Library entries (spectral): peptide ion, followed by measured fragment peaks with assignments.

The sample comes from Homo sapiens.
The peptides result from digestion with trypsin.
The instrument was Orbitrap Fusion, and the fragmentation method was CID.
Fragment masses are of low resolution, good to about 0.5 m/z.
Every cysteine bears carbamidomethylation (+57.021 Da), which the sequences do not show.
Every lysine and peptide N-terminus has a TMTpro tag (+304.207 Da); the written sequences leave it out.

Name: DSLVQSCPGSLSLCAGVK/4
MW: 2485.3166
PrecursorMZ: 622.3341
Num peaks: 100
360.26 105
388.39 32
402.45 36
419.03 47
420.22 362 b1
421.24 67 b1 iso1
424.34 177 b5^2
450.31 54
451.30 999 y1
452.35 241 y1 iso1
458.99 71
467.64 197
468.37 32
476.34 143 y6^2
489.21 39 b2-H2O
493.34 46
538.68 249
539.30 138
544.54 34
547.57 117
548.31 106
550.40 188 y2
551.38 59 y2 iso1
564.35 49
572.90 69
579.33 36
584.36 44
589.63 82
590.55 47
591.29 43
592.44 41
596.87 66
597.50 54
601.54 60
602.35 46
603.67 48
605.46 60
606.49 69
607.41 175 y3
608.42 40 y3 iso1
609.26 50
610.38 50
611.70 167
613.75 177
615.03 40
616.32 71
634.38 41
637.45 36
640.44 63
642.50 36
646.71 142
653.41 42
657.57 99
658.35 96
659.46 44
669.55 44
670.60 42
673.62 153
674.37 55
678.39 38 y4
679.59 566
680.32 163
681.22 47
688.12 64
697.06 628 y11^2
698.05 214
707.47 368
708.27 114
709.06 40
716.00 52
719.39 129 b4
720.51 40 b4 iso1
725.11 46
768.30 38
777.86 37
786.63 39
793.46 32
816.04 37
820.61 94 y13^2
821.60 59
824.56 313
825.58 151
847.52 63 b5
848.47 40 b5 iso1
884.55 55
885.87 49
940.65 43
942.49 96
943.53 71
960.19 39
969.26 57
969.96 49
1014.60 37
1084.66 47
1085.62 43
1086.77 42
1087.69 59
1088.66 62
1089.68 85
1094.60 44 b7
How sure: almost certain, 99%